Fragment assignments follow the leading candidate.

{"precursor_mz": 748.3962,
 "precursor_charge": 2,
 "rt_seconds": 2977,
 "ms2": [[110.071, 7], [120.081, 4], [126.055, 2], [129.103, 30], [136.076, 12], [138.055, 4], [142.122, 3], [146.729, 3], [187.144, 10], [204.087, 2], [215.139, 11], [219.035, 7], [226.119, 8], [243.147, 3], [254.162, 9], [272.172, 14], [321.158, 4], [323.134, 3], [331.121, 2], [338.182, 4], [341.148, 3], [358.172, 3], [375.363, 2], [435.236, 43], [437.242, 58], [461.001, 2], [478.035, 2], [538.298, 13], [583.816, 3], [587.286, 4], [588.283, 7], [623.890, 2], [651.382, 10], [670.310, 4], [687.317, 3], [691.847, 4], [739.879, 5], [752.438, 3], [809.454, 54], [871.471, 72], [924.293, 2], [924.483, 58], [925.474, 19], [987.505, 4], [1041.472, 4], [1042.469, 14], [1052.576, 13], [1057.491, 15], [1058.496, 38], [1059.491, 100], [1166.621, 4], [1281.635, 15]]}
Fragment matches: 338.182 y2 +RY, 437.242 y3 +V, 538.298 y4 +T, 651.382 y5 +I, 752.438 y6 +T, 809.454 y7 +G, 924.483 y8 +D, 1052.576 y9 +K, 1166.621 y10 +N, 583.816 y10++, 1281.635 y11 +D, 691.847 y12++ +T, 215.139 b2 +IT, 687.317 b6, 321.158 y2-NH3, 670.310 b6-NH3, 187.144 a2, 739.879 p-NH3++, 358.172 int DNK, 136.076 immonium Y
Assignment: ITDNKDGTITVRY
P(correct): 99%
Modified residues: none
Elemental formula: C64H106N18O23
Share of listed intensity explained: 40%
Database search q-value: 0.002
Protein: Filamin-C (FLNC, Q14315)
Position in protein: 1814-1826
Precursor neutral mass: 1494.778 Da

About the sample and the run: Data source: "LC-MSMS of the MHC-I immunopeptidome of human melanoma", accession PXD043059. The sample derives from Homo sapiens. Experimental condition: extract: MHC class I immunoprecipitated peptides. The samples were not digested with a protease. Tandem mass spectra were obtained on orbitrap.